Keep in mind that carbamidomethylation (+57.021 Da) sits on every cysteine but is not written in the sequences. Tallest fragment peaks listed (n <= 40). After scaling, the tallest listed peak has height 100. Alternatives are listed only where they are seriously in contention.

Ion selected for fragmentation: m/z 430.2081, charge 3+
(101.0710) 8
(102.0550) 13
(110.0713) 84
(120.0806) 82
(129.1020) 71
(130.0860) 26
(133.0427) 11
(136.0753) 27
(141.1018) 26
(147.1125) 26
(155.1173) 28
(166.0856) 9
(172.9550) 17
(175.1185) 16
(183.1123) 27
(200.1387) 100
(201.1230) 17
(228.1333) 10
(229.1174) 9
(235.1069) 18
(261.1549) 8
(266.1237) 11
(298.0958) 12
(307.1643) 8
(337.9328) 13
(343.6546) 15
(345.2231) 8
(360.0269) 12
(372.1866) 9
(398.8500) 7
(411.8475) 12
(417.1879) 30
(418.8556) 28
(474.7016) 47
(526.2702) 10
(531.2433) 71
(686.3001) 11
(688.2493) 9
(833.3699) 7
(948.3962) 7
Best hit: NILDFCHQNK (0.99)
Elemental formula: C55H85N17O17S
Theoretical neutral mass: 1287.6030 Da
Precursor mass error: -0.4 ppm
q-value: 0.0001
Protein: Fatty acid synthase (Bm2014, A0A4E9F532)
Location: 760-769
Protein's organism: Brugia malayi
Measured neutral mass: 1287.602 Da
Order not fixed by the main ion series: N1-I2, H7-Q8
Annotation:
immonium Q	101.07
immonium H	110.07
immonium F	120.08
y1-H2O	129.10
y1-NH3	130.09
immonium C(cam)	133.04
y1	147.11
a2	200.14
int. LD-CO	201.12
b2	228.13
int. LD	229.12
y2	261.15
int. HQ	266.12
int. CH	298.10
y5^2+	343.65
y3-NH3	372.19
y6^2+	417.19
y7^2+	474.70
y4	526.27
y8^2+	531.24
y5	686.30
y6	833.37
y7	948.40

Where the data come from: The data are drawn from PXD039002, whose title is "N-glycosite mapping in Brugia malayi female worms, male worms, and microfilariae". The sample comes from Brugia malayi. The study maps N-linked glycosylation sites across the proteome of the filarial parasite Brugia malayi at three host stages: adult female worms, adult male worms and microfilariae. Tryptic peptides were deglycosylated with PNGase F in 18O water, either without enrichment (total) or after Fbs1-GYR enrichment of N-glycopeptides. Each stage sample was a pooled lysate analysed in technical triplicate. The sample: material: whole worms; time: adult male; treatment: PNGase F deglycosylation in 18O water; extract: total tryptic peptides (no enrichment). Proteins were subjected to digestion with trypsin. Acquisition instrument: Q Exactive.